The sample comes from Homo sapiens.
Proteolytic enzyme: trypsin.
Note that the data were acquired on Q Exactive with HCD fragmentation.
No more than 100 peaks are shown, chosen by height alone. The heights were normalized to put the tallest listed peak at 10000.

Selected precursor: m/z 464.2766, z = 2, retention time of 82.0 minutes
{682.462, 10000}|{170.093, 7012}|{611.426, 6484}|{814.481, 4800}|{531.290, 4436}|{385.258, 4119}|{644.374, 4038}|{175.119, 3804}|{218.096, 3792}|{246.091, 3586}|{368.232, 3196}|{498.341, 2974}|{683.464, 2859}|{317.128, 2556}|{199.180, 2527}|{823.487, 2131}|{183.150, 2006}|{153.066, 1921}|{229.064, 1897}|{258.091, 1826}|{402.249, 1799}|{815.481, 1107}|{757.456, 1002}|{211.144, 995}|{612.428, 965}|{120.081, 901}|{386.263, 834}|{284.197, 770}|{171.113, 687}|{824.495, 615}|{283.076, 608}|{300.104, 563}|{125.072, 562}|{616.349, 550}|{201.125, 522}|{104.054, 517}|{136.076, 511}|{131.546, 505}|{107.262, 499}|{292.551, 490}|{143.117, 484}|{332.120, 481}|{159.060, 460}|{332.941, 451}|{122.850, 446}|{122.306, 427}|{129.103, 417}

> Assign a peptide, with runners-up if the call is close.
1. NMALLPIR | 0.99

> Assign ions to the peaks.
y1 175.119
y3 385.258
y4 498.341
y5 611.426
y6 682.462
b2 246.091
b3 317.128
y3-NH3 368.232
b2-NH3 229.064
b3-NH3 300.104
a2 218.096
internal LP-CO 183.150
internal LP 211.144
immonium M 104.054
y3 iso1 386.263
y5 iso1 612.428
y6 iso1 683.464